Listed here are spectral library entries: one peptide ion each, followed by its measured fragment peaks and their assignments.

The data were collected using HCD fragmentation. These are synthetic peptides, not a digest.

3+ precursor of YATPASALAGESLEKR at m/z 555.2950
129.102 / 0.040;
136.076 / 0.136 = immonium Y;
147.113 / 0.026;
202.083 / 0.037;
204.135 / 0.038;
207.113 / 0.148 = a2;
228.134 / 0.056;
233.131 / 0.026;
235.108 / 0.246 = b2;
262.152 / 0.031;
279.137 / 0.082;
279.654 / 0.037;
288.658 / 0.036;
336.156 / 0.167 = b3;
338.194 / 0.131;
349.183 / 0.158;
387.727 / 0.047;
391.221 / 0.022;
391.725 / 0.028;
396.206 / 0.048;
410.206 / 0.071;
411.730 / 0.027;
431.725 / 0.034;
443.578 / 0.162 = y13(3+);
445.723 / 0.205;
448.252 / 0.264;
459.740 / 0.024;
464.743 / 0.062;
465.243 / 0.121;
471.257 / 0.315;
477.261 / 0.275 = y14(3+);
481.256 / 0.027;
489.232 / 0.096;
489.736 / 0.111;
494.939 / 0.035;
495.258 / 0.235;
507.277 / 0.026;
511.941 / 0.045;
512.280 / 0.056;
514.776 / 0.046;
520.310 / 0.040;
524.282 / 0.022;
527.285 / 0.037;
530.318 / 0.044;
532.955 / 0.043;
533.288 / 0.433;
534.946 / 0.025;
535.278 / 0.031;
537.306 / 0.034 = y10(2+);
543.272 / 0.024;
543.601 / 0.046;
543.945 / 0.025;
544.791 / 0.071;
545.285 / 0.032;
545.787 / 0.038;
546.277 / 0.045;
548.622 / 0.057;
548.946 / 0.152;
549.290 / 0.962 = prec-18(3+);
559.285 / 0.044;
566.266 / 0.032;
566.774 / 0.066;
576.311 / 0.460;
580.819 / 0.056 = y11(2+);
608.817 / 0.038;
616.339 / 0.091 = y12(2+);
634.305 / 0.094;
656.356 / 0.027 = y13-17(2+);
658.358 / 0.044;
659.347 / 0.028;
664.863 / 1.000 = y13(2+);
675.380 / 0.375;
684.391 / 0.089;
686.385 / 0.030;
687.853 / 0.039;
688.343 / 0.029;
693.365 / 0.024;
699.369 / 0.023;
701.368 / 0.061;
706.309 / 0.093;
707.324 / 0.035;
715.387 / 0.586 = y14(2+);
718.842 / 0.027;
725.857 / 0.023;
726.360 / 0.025;
731.367 / 0.080;
733.373 / 0.074;
741.900 / 0.027 = y15-18(2+);
750.906 / 0.160 = y15(2+);
757.911 / 0.031;
758.413 / 0.034;
774.449 / 0.137;
777.350 / 0.036;
818.430 / 0.033 = y7;
819.402 / 0.138;
845.491 / 0.045;
889.471 / 0.032 = y8;
890.439 / 0.346;
989.506 / 0.280;
1088.574 / 0.048
Chance of being right: 99%

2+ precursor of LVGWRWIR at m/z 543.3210
112.087 / 0.046 = immonium R-17;
120.081 / 0.028;
129.102 / 0.128;
130.065 / 0.017;
130.086 / 0.022;
147.113 / 0.060;
158.092 / 0.044 = y1-17;
159.092 / 0.038 = immonium W;
175.119 / 0.633 = y1;
185.165 / 0.708 = a2;
187.143 / 0.024;
197.164 / 0.019;
198.125 / 0.022;
205.122 / 0.022;
213.160 / 0.190 = b2;
215.139 / 0.027;
216.112 / 0.025 = GW-28 internal;
216.134 / 0.095;
237.171 / 0.031;
240.135 / 0.022;
244.108 / 0.030 = GW internal;
260.196 / 0.018;
265.165 / 0.047;
270.182 / 0.075 = b3;
271.179 / 0.016 = y2-17;
284.163 / 0.016;
284.197 / 0.031;
288.202 / 0.036 = y2;
294.181 / 0.052;
310.212 / 0.087;
311.207 / 0.155;
315.696 / 0.016 = y4(2+);
328.223 / 0.048;
329.219 / 0.114;
353.221 / 0.048;
367.236 / 0.017;
371.230 / 0.050;
383.181 / 0.023;
383.263 / 0.016;
392.708 / 0.019;
395.226 / 0.071;
400.215 / 0.018;
408.733 / 0.020 = y5(2+);
411.297 / 0.017;
412.255 / 0.113;
424.290 / 0.020;
428.264 / 0.019;
428.734 / 0.047 = y6-17(2+);
430.267 / 0.160;
437.244 / 0.124 = y6(2+);
438.308 / 0.042;
442.298 / 0.017;
456.322 / 0.079;
457.256 / 0.021 = y3-17;
466.302 / 0.114;
471.335 / 0.017;
474.283 / 0.126 = y3;
478.266 / 0.081 = y7-17(2+);
483.256 / 0.016;
484.314 / 0.228;
485.268 / 0.016;
486.782 / 0.118 = y7(2+);
491.769 / 0.016;
497.343 / 0.058;
499.327 / 0.036;
508.313 / 0.066;
514.795 / 0.024;
515.288 / 0.016;
515.357 / 0.165;
520.309 / 0.018;
520.824 / 0.023;
522.310 / 0.084;
525.340 / 0.434;
525.803 / 0.283;
534.320 / 0.172 = prec-18(2+);
534.814 / 0.368 = prec-17(2+);
539.723 / 0.022;
546.962 / 0.020;
547.454 / 0.016;
612.361 / 0.116 = b5;
613.359 / 0.134 = y4-17;
630.386 / 0.021 = y4;
671.355 / 0.021;
699.381 / 0.020;
717.383 / 0.023;
770.447 / 0.032 = a6;
798.442 / 0.126 = b6;
799.435 / 0.100 = y5-17;
813.455 / 0.084;
816.459 / 0.020 = y5;
831.461 / 0.052;
839.429 / 0.027;
856.457 / 1.000 = y6-17;
873.485 / 0.097 = y6;
883.530 / 0.212 = a7;
911.312 / 0.016;
911.524 / 0.294 = b7;
928.543 / 0.019;
929.540 / 0.096;
955.525 / 0.220 = y7-17
Chance of being right: 99%

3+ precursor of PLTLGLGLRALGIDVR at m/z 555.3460
120.081 / 0.024;
129.103 / 0.015;
175.108 / 0.018;
183.149 / 0.242 = a2;
199.180 / 0.011;
203.103 / 0.018;
211.144 / 0.180 = b2;
215.139 / 0.010 = LT internal;
274.187 / 0.398 = y2;
294.182 / 0.024 = b3-18;
312.192 / 0.082 = b3;
397.282 / 0.015 = a4;
407.265 / 0.023 = b4-18;
425.277 / 0.022 = b4;
458.199 / 0.017;
479.297 / 0.011;
482.297 / 0.011 = b5;
496.816 / 0.012 = b10(2+);
534.636 / 0.011;
535.328 / 0.046 = y10(2+);
545.834 / 0.012;
549.343 / 0.285 = prec-18(3+);
553.357 / 0.018 = b11(2+);
559.320 / 0.018 = y5;
571.284 / 0.033;
581.872 / 0.011 = b12(2+);
591.870 / 0.038 = y11(2+);
595.383 / 0.011 = b6;
620.381 / 0.263 = y12(2+);
642.320 / 0.031;
657.384 / 0.014;
676.923 / 0.182 = y13(2+);
686.920 / 0.065 = b14-18(2+);
695.925 / 0.178 = b14(2+);
718.441 / 0.010 = y14-18(2+);
727.447 / 1.000 = y14(2+);
730.917 / 0.068;
746.920 / 0.011;
761.455 / 0.012;
774.984 / 0.018 = y15-18(2+);
783.989 / 0.252 = y15(2+);
789.393 / 0.025;
796.468 / 0.027;
874.543 / 0.010;
909.550 / 0.011;
954.602 / 0.012;
966.574 / 0.045;
1079.659 / 0.018;
1180.706 / 0.068;
1293.792 / 0.015
Chance of being right: 99%

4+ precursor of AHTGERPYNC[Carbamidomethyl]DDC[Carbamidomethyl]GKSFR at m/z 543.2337
110.071 / 0.415 = immonium H;
120.080 / 0.167 = immonium F;
128.094 / 0.103;
129.102 / 0.761;
130.086 / 0.130;
133.043 / 0.222 = immonium C(cam);
136.075 / 0.186 = immonium Y;
136.087 / 0.079;
147.112 / 0.221;
155.081 / 0.147;
166.061 / 0.126;
171.112 / 0.124;
173.128 / 0.212;
175.119 / 0.232 = y1;
181.108 / 0.253 = a2;
186.123 / 0.142;
192.076 / 0.247;
199.107 / 0.075;
201.122 / 0.194;
209.103 / 0.957 = b2;
217.081 / 0.078;
226.117 / 0.085;
239.113 / 0.092;
261.153 / 0.091;
272.170 / 0.078;
297.672 / 0.077 = y5(2+);
310.151 / 0.100 = b3;
368.679 / 0.077 = y6-18(2+);
377.686 / 0.603 = y6(2+);
409.218 / 0.411 = y3;
435.201 / 0.181 = y7(2+);
442.717 / 0.257;
444.221 / 0.088 = TGER internal;
486.235 / 0.371;
508.931 / 0.102;
509.262 / 0.141;
516.248 / 0.083;
520.974 / 0.419;
521.219 / 0.395;
522.258 / 0.075;
525.475 / 0.323 = y17(4+);
525.726 / 0.472 = y17(4+) 13C;
529.965 / 0.077;
530.230 / 0.082;
533.772 / 0.176;
534.261 / 0.081;
534.480 / 0.076;
534.739 / 0.150;
536.934 / 0.133;
537.286 / 0.219;
537.609 / 0.220;
538.731 / 0.558 = prec-18(4+);
538.982 / 0.739 = prec-17(4+);
594.332 / 0.418 = y5;
599.829 / 0.083;
620.929 / 0.461 = y15(3+);
625.283 / 0.106;
643.281 / 0.103;
648.607 / 0.151;
648.942 / 0.286;
654.611 / 1.000 = y16(3+);
657.343 / 0.126;
657.940 / 0.150;
680.306 / 0.143;
680.817 / 0.104;
689.322 / 0.120;
699.787 / 0.141;
700.302 / 0.113 = y17(3+);
704.346 / 0.081;
706.352 / 0.077;
706.879 / 0.101;
708.347 / 0.090;
714.365 / 0.446;
737.385 / 0.110;
744.382 / 0.081;
746.824 / 0.115;
747.323 / 0.273;
754.364 / 0.136 = y6;
757.347 / 0.113;
759.806 / 0.127 = y12(2+);
760.332 / 0.078;
765.888 / 0.323;
770.355 / 0.109;
771.352 / 0.216;
796.872 / 0.105;
818.377 / 0.125;
845.370 / 0.087;
859.405 / 0.077;
869.395 / 0.122 = y7;
875.424 / 0.077;
884.418 / 0.162;
904.409 / 0.080;
905.403 / 0.093;
929.384 / 0.153;
930.400 / 0.100;
930.889 / 0.077 = y15(2+);
971.458 / 0.155;
984.425 / 0.117 = y8;
1093.437 / 0.117;
1208.480 / 0.112
Chance of being right: 99%

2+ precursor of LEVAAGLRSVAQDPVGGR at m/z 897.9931
110.070 / 0.022;
112.086 / 0.017 = immonium R-17;
115.086 / 0.024;
116.069 / 0.016;
120.080 / 0.023;
129.102 / 0.078;
129.112 / 0.014 = immonium R;
133.041 / 0.012;
136.075 / 0.027;
143.117 / 0.011 = VA-28 internal;
147.112 / 0.021;
155.081 / 0.011;
157.109 / 0.013 = y1-18;
158.091 / 0.039 = y1-17;
169.132 / 0.041 = PV-28 internal;
171.111 / 0.020 = VA internal;
173.091 / 0.012;
175.118 / 0.095 = y1;
197.127 / 0.033 = PV internal;
201.122 / 0.013;
204.134 / 0.013;
207.145 / 0.011;
215.114 / 0.015 = y2-17;
215.138 / 0.065 = a2;
232.137 / 0.013 = y2;
242.149 / 0.021 = VAA internal;
243.132 / 0.150 = b2;
244.090 / 0.013 = QD internal;
247.142 / 0.012;
254.149 / 0.018 = PVG internal;
272.134 / 0.053 = y3-17;
289.160 / 0.023 = y3;
300.155 / 0.017 = EVA internal;
310.184 / 0.014;
311.173 / 0.012 = PVGG internal;
328.196 / 0.014;
342.203 / 0.049 = b3;
371.198 / 0.020 = y4-17;
381.221 / 0.025;
389.900 / 0.013;
413.239 / 0.018 = b4;
425.248 / 0.026;
450.247 / 0.012;
452.257 / 0.017;
467.270 / 0.036;
468.253 / 0.080 = y5-17;
484.275 / 0.011 = b5;
485.281 / 1.000 = y5;
486.891 / 0.011;
500.307 / 0.012;
501.555 / 0.017;
541.293 / 0.011 = b6;
565.271 / 0.013;
600.308 / 0.013 = y6;
640.302 / 0.017;
654.372 / 0.013 = b7;
656.356 / 0.015 = y13(2+);
776.929 / 0.049 = y16(2+);
799.404 / 0.037 = y8;
810.473 / 0.025 = b8;
827.429 / 0.019;
841.416 / 0.013;
865.939 / 0.012;
869.521 / 0.012;
888.976 / 0.017 = prec-18(2+);
925.568 / 0.012;
969.502 / 0.026;
985.500 / 0.044 = y10;
996.585 / 0.014 = b10;
1067.614 / 0.016 = b11;
1068.574 / 0.057;
1111.423 / 0.012;
1124.562 / 0.017 = y11-17;
1137.671 / 0.012;
1167.684 / 0.016 = a12;
1188.613 / 0.014;
1195.677 / 0.024 = b12;
1212.703 / 0.024;
1213.664 / 0.014;
1226.657 / 0.013;
1237.651 / 0.020 = y12-17;
1238.718 / 0.121;
1292.697 / 0.012 = b13-18;
1293.671 / 0.020 = b13-17;
1294.684 / 0.049 = y13-17;
1310.702 / 0.575 = b13;
1365.710 / 0.036 = y14-17;
1436.745 / 0.026 = y15-17;
1478.819 / 0.018;
1520.133 / 0.015;
1617.864 / 0.013;
1743.025 / 0.011
Chance of being right: 99%